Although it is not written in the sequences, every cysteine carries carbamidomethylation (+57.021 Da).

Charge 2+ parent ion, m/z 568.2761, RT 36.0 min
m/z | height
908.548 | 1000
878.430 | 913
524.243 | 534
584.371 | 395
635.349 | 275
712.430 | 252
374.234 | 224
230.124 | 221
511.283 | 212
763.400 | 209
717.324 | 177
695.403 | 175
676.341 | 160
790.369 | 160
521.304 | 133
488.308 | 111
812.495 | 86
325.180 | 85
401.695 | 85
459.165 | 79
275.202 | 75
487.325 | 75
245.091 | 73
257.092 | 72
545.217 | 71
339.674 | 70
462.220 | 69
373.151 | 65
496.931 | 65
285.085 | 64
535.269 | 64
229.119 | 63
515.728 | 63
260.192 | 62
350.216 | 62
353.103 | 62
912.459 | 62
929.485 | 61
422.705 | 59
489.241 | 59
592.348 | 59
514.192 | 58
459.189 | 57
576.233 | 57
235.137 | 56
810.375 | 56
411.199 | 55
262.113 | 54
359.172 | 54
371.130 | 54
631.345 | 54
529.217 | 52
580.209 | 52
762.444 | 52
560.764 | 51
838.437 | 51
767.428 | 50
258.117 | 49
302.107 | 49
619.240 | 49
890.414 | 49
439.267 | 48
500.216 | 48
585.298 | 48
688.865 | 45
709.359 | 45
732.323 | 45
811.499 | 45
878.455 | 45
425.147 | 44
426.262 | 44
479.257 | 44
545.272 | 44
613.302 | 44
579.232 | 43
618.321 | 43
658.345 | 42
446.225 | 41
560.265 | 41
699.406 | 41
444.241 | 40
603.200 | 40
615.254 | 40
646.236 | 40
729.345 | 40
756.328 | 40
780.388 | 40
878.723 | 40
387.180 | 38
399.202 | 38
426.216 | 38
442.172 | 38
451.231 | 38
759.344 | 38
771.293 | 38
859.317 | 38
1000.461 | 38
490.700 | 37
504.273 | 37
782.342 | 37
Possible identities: {"AWDQNFNIK": "99%"}
Chemical formula: C52H74N14O15
Mass error: -7.2 ppm
Share of listed intensity explained: 30%
Backbone bonds with an ion: 6 of 8
Observed mass: 1134.538 Da
Peptide ends: one end was not made by the enzyme
Ion assignments:
* 878.430 = y7
* 524.243 = y8-NH3++
* 635.349 = y5
* 374.234 = y3
* 230.124 = a2
* 763.400 = y6
* 521.304 = y4
* 373.151 = b3
* 260.192 = y2
* 489.241 = int. NFNI
* 258.117 = b2
* 618.321 = y5-NH3
* 615.254 = b5
* 859.317 = b7-NH3
* 504.273 = y4-NH3

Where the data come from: Enzyme: trypsin.